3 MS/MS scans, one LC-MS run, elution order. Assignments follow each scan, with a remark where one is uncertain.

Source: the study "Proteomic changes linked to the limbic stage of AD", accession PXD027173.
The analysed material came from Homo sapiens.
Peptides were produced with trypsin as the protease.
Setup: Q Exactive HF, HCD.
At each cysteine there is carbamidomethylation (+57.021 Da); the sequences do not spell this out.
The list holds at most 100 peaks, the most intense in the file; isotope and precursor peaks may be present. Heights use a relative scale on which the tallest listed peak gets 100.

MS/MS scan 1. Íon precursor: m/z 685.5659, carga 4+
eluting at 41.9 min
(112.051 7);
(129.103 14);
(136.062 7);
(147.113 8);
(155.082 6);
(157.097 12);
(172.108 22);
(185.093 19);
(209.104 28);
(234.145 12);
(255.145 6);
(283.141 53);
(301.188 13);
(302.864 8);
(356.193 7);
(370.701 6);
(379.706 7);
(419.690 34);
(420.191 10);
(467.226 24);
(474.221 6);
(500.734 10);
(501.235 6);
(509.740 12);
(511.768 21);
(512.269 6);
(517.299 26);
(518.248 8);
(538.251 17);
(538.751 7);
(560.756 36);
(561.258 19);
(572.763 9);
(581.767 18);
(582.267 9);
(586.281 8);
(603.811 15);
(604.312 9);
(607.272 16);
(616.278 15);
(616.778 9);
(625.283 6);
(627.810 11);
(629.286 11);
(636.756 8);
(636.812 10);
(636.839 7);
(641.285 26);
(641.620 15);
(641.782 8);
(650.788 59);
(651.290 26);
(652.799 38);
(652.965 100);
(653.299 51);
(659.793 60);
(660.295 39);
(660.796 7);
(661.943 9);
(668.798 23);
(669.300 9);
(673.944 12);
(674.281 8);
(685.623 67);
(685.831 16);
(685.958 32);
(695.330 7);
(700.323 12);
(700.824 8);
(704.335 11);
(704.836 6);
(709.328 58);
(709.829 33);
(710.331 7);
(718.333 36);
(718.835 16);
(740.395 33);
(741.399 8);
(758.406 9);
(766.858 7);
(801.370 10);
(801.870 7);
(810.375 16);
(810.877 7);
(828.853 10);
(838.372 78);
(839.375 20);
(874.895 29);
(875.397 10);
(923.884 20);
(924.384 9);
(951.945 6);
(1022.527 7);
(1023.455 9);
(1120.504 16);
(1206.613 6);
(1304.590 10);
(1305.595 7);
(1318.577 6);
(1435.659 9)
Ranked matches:
1. GSHVHSGPTSAGSSSVPSPGQPGS(+79.97)PSVSK (99%)
Modifications: phosphorylation on S24
Chemical formula: C110H176N35O45P
Monoisotopic mass: 2738.2297 Da
Protein's organism: Homo sapiens
What each peak is: {"129.103": "y1-H2O", "147.113": "y1", "155.082": "internal-GP", "157.097": "internal-PS-CO", "185.093": "internal-PS", "234.145": "y2", "283.141": "internal-PGQ", "370.701": "y8-H3PO4++", "419.690": "y8++", "420.191": "y8++ isotope", "467.226": "internal-PSPGQ", "474.221": "b10++", "500.734": "b11-H2O++", "501.235": "internal-PTSAGS", "509.740": "b11++", "511.768": "y11-H3PO4++", "512.269": "y11-H3PO4++ isotope", "517.299": "y5", "518.248": "b5", "538.251": "b12++", "538.751": "b12++ isotope", "560.756": "y11++", "561.258": "y11++ isotope", "572.763": "b13-H2O++", "581.767": "b13++", "582.267": "b13++ isotope", "603.811": "y13-H3PO4++", "604.312": "y13-H3PO4++ isotope", "616.278": "b14-H2O++", "616.778": "b14-H2O++ isotope", "625.283": "b14++", "652.799": "y13++", "653.299": "y13++ isotope", "659.793": "b15-H2O++", "660.295": "b15-H2O++ isotope", "660.796": "b15-H2O++ 2nd isotope", "668.798": "b15++", "669.300": "b15++ isotope", "709.328": "b16-H2O++", "709.829": "b16-H2O++ isotope", "710.331": "b16-H2O++ 2nd isotope", "718.333": "b16++", "718.835": "b16++ isotope", "740.395": "y8-H3PO4", "741.399": "y8-H3PO4 isotope", "766.858": "b17++", "801.370": "b18-H2O++", "801.870": "b18-H2O++ isotope", "810.375": "b18++", "810.877": "b18++ isotope", "838.372": "y8", "839.375": "y8 isotope", "1022.527": "y11-H3PO4", "1023.455": "y10", "1120.504": "y11", "1206.613": "y13-H3PO4", "1304.590": "y13", "1305.595": "y13 isotope", "1318.577": "b15-H2O", "1435.659": "b16"}

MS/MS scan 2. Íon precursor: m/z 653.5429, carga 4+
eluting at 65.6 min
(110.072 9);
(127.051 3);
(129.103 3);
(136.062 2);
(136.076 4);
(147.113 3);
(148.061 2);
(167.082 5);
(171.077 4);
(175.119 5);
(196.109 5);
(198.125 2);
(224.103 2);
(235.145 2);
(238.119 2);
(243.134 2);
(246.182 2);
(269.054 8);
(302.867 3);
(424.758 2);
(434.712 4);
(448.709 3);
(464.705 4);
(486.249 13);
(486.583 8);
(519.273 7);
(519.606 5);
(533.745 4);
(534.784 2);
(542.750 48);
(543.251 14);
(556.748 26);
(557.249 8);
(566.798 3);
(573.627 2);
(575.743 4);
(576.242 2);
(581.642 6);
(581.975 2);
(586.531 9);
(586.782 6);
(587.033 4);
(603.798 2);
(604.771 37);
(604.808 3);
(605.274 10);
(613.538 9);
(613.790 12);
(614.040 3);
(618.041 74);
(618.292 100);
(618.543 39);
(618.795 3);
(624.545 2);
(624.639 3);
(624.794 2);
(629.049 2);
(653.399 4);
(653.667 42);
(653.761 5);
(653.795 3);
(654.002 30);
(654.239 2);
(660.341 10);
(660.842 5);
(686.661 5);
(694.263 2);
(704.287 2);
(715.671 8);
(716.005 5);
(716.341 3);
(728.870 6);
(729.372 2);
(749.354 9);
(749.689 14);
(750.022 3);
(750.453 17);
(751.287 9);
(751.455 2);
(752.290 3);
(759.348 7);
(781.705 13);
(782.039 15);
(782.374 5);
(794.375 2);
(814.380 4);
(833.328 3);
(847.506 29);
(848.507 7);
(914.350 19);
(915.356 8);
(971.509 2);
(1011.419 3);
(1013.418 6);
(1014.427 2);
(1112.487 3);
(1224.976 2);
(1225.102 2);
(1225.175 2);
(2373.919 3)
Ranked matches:
1. TS(+79.97)PTSGEGARPGGIIHVYGDDSSDR (90%)
2. T(+79.97)SPTSGEGARPGGIIHVYGDDSSDR (10%)
The peaks do not settle the modification site.
Modifications: phosphorylation on S2
Chemical formula: C104H164N33O44P
Monoisotopic mass: 2610.1348 Da
Protein's organism: Homo sapiens
What each peak is, taking the likeliest candidate: {"110.072": "immonium H", "136.076": "immonium Y", "171.077": "b2-H3PO4", "175.119": "y1", "269.054": "b2", "575.743": "y10++", "576.242": "y10++ isotope", "586.531": "y23++++", "586.782": "y23++++ isotope", "587.033": "y23++++ 2nd isotope", "624.639": "y18+++", "629.049": "p-H3PO4++++", "686.661": "y20+++", "694.263": "y6", "715.671": "y21+++", "716.005": "y21+++ isotope", "716.341": "y21+++ 2nd isotope", "749.354": "y22+++", "749.689": "y22+++ isotope", "750.022": "y22+++ 2nd isotope", "751.287": "y7", "752.290": "y7 isotope", "781.705": "y23+++", "782.039": "y23+++ isotope", "782.374": "y23+++ 2nd isotope", "794.375": "y15++", "914.350": "y8", "915.356": "y8 isotope", "1013.418": "y9", "1014.427": "y9 isotope"}

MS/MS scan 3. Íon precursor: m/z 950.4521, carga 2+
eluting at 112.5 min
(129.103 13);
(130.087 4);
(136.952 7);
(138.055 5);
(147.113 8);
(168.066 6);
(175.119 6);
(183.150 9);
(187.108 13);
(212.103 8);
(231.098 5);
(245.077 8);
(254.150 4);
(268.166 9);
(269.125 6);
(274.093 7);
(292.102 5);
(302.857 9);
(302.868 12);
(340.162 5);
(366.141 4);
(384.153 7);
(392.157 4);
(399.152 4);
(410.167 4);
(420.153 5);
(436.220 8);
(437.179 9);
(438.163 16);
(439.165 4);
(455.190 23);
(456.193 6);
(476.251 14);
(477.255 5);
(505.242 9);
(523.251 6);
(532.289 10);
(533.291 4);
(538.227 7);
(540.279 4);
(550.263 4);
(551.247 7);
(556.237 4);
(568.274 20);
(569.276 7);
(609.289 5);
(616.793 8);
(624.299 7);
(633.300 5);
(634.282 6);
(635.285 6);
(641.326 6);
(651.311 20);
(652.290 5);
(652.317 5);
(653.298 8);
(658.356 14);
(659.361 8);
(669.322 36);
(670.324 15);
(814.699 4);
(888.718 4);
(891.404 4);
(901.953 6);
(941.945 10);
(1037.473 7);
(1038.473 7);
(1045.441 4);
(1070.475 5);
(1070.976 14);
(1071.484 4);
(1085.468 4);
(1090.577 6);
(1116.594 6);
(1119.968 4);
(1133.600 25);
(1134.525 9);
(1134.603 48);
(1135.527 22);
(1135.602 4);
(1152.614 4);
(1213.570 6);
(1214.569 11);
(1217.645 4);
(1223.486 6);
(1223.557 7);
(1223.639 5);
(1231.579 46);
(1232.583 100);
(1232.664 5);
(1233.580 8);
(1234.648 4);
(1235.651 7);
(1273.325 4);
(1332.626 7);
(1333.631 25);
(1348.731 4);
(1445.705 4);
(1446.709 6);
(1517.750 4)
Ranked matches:
1. DGPNALTPPPTT(+79.97)PEWVK (80%)
2. DGPNALTPPPT(+79.97)TPEWVK (20%)
The peaks do not settle the modification site.
What each peak is, taking the likeliest candidate: {"129.103": "y1-H2O", "130.087": "y1-NH3", "147.113": "y1", "269.125": "internal-GPN", "340.162": "internal-GPNA", "366.141": "b4-H2O", "384.153": "b4", "437.179": "b5-H2O", "438.163": "b5-NH3", "439.165": "b5-NH3 isotope", "455.190": "b5", "456.193": "b5 isotope", "540.279": "a6", "550.263": "b6-H2O", "551.247": "b6-NH3", "568.274": "b6", "569.276": "b6 isotope", "641.326": "y5-NH3", "651.311": "b7-H2O", "652.290": "b7-NH3", "652.317": "b7-H2O isotope", "658.356": "y5", "659.361": "y5 isotope", "669.322": "b7", "670.324": "b7 isotope", "941.945": "p-NH3++", "1037.473": "y8", "1038.473": "y8 isotope", "1133.600": "y10-H3PO4", "1134.525": "y9", "1213.570": "y10-H2O", "1231.579": "y10", "1234.648": "y11-H3PO4", "1332.626": "y11", "1445.705": "y12", "1446.709": "y12 isotope"}